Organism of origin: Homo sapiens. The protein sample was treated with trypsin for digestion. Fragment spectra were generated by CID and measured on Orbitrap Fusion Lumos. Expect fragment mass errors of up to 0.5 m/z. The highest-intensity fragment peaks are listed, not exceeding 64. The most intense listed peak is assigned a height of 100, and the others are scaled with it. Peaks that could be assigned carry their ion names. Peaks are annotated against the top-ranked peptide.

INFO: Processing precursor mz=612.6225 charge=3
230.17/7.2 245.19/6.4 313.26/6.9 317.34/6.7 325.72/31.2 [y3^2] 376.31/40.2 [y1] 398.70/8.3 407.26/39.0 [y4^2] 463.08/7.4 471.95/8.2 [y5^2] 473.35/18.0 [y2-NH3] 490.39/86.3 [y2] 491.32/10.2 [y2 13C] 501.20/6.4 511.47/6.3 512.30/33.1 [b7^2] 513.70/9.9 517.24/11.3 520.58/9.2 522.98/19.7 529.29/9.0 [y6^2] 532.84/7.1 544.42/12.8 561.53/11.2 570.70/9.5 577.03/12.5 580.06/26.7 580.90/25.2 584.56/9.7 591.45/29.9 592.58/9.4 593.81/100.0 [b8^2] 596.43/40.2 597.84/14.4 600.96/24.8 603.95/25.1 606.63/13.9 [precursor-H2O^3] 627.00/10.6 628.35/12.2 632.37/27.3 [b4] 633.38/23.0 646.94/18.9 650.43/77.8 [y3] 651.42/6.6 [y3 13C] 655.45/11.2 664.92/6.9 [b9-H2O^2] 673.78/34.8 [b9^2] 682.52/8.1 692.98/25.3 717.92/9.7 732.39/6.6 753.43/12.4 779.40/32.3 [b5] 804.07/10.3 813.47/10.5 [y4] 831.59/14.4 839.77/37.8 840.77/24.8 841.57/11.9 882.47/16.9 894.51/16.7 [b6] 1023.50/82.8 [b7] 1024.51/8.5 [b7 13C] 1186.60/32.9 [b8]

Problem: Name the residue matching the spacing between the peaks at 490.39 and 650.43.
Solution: Observed 160.04, residue mass 160.03, matched to cysteine (C) with carbamidomethylation.

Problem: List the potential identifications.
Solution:
1) [+229.1629]-EDSAFDEYC[+57.0215]NK[+229.1629] [0.99]

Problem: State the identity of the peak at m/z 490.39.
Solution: That peak, m/z 490.39, is y2: the last 2 residues (NK), charge 1+.

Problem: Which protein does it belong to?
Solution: Ankyrin repeat domain-containing protein 11 (ANKRD11, Q6UB99), residues 810 to 820.

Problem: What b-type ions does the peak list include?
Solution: b4, b5, b6, b7, b8 and b9.